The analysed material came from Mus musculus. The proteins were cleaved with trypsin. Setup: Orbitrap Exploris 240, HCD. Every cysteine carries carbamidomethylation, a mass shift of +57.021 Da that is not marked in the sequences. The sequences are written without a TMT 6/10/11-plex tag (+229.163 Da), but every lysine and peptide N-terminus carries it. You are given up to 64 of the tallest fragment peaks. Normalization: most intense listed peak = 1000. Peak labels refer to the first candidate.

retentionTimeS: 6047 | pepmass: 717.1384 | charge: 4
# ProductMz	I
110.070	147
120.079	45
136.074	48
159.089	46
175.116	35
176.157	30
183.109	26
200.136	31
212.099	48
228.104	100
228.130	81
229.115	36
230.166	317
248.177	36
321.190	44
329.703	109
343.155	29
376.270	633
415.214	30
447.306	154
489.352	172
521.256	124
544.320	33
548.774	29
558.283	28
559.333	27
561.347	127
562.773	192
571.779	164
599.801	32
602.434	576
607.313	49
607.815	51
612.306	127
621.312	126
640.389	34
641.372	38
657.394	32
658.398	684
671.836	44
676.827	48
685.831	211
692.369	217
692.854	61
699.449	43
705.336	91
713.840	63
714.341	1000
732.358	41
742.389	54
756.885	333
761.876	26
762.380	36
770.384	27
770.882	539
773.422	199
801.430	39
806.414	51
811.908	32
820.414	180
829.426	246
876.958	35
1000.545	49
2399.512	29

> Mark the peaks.
110.070 Imm-H; 136.074 Imm-Y; 200.136 int IN-CO; 212.099 int PN; 228.130 int IN; 229.115 int LN[Deamidated]; 230.166 tag ion; 321.190 y4-NH3++; 329.703 y4++; 343.155 int NID; 376.270 y1; 415.214 b5++; 447.306 y2; 521.256 b7++; 544.320 y3-NH3; 559.333 b3-H2O; 561.347 y3; 562.773 b8-H2O++; 571.779 b8++; 612.306 b9-H2O++; 621.312 b9++; 640.389 y4-H2O; 641.372 y4-NH3; 658.398 y4; 676.827 b10-H2O++; 685.831 b10++; 692.369 b4; 705.336 b11-H2O++; 714.341 b11++; 761.876 b12-H2O++; 762.380 b12-H2O++ M+1; 770.882 b12++; 773.422 y5; 801.430 y20+++; 811.908 b13-NH3++; 820.414 b13++; 829.426 b5; 876.958 b14++; 1000.545 y7

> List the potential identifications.
YALN[Deamidated]HPDTVEGLVLINIDPNAK, probability 95%

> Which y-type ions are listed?
y1, y2, y3, y4, y5, y7 and y20.